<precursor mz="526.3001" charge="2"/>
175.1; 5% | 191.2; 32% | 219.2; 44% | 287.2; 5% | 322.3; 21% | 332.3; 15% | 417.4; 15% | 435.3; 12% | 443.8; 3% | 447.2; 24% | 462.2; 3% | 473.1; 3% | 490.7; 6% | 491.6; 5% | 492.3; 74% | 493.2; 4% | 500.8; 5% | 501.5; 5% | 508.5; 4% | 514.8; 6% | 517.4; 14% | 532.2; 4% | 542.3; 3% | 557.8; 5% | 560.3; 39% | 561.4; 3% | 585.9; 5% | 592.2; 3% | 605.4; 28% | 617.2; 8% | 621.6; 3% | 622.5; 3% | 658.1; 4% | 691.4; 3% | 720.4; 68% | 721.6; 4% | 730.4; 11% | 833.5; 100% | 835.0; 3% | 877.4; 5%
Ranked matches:
1. AFLDIGLFR: confident, 99%
Mods: none; Calculated mass: 1050.5862 Da; Error: -0.5 ppm; Protein: 60S ribosomal protein L5 (PAPYR_5505, A0ABQ8UHN3); Position in protein: 304-312
Ion assignments:
| m/z | ion |
|---|---|
| 833.5 | y(7) |
| 492.3 | y(4) |
| 720.4 | y(6) |
| 219.2 | b(2) |
| 560.3 | b(5) |
| 191.2 | a(2) |
| 605.4 | y(5) |
| 447.2 | b(4) |
| 322.3 | y(2) |
| 332.3 | b(3) |
| 417.4 | y(7)²⁺ |
| 517.4 | p-H2O²⁺ |
| 435.3 | y(3) |
| 730.4 | b(7) |
| 617.2 | b(6) |
| 175.1 | y(1) |
| 877.4 | b(8) |
| 493.2 | y(4) 13C |
| 561.4 | b(5) 13C |
| 542.3 | b(5)-H2O |

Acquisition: The origin of the sample is Paratrimastix pyriformis. Sample details: material: cells; tmt channels: differential centrifugation subcellular fractions (LOPIT). Enzyme: trypsin. The measurements used Orbitrap Fusion as the mass spectrometer and CID for fragmentation. Expect fragment mass errors of up to 0.5 m/z.